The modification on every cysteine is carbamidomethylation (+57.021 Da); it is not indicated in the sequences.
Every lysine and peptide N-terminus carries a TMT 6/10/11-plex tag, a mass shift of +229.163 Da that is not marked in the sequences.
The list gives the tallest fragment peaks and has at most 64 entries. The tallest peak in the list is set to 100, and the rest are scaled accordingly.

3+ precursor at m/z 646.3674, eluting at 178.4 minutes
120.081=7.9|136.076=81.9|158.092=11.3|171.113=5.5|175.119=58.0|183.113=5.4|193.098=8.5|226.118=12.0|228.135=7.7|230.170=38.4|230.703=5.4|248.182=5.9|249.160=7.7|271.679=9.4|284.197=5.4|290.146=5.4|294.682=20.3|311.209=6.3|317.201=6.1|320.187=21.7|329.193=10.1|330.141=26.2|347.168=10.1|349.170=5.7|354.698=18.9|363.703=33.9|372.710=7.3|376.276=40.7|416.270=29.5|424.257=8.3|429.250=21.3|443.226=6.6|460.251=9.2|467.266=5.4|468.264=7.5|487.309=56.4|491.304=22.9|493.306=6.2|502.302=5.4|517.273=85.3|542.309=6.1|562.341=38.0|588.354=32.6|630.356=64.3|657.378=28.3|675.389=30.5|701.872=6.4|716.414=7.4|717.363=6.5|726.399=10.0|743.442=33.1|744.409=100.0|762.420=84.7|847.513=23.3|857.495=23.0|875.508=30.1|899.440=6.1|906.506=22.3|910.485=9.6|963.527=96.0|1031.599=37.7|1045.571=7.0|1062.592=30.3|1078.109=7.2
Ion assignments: 136.076 imm Y, 158.092 y1-NH3, 171.113 int(VA), 175.119 y1, 228.135 int(GLG), 230.170 tag ion, 284.197 int(ILG), 290.146 y2, 317.201 b1, 330.141 y3-NH3, 347.168 y3, 416.270 b2, 443.226 y4-NH3, 460.251 y4, 487.309 b3, 517.273 y5, 588.354 b4, 630.356 y6, 657.378 b5-H2O, 675.389 b5, 743.442 y7, 744.409 b6-H2O, 762.420 b6, 847.513 a7, 857.495 b7-H2O, 875.508 b7, 906.506 y8, 963.527 y9, 1031.599 b9, 1045.571 y10-NH3, 1062.592 y10
Sequence: SVATSSIVGYILGLGDR
Certainty: 99%
Close rivals: none
Molecular formula: C83[13C]4H146N21[15N]O27
Calculated monoisotopic mass: 1936.0832 Da
Matched intensity: 73%
Bond coverage: 16 of 16
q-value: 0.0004

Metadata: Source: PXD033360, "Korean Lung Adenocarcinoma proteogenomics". Sample: Homo sapiens. Sample conditions: material: lung tissue; clinical group: never-smoker lung adenocarcinoma without EGFR or ALK alteration; extract: tryptic peptides, high-pH reversed-phase fraction, global proteome; fraction: 5. The proteins had been digested by trypsin. The mass spectrometer used was Q Exactive, with HCD as the fragmentation method.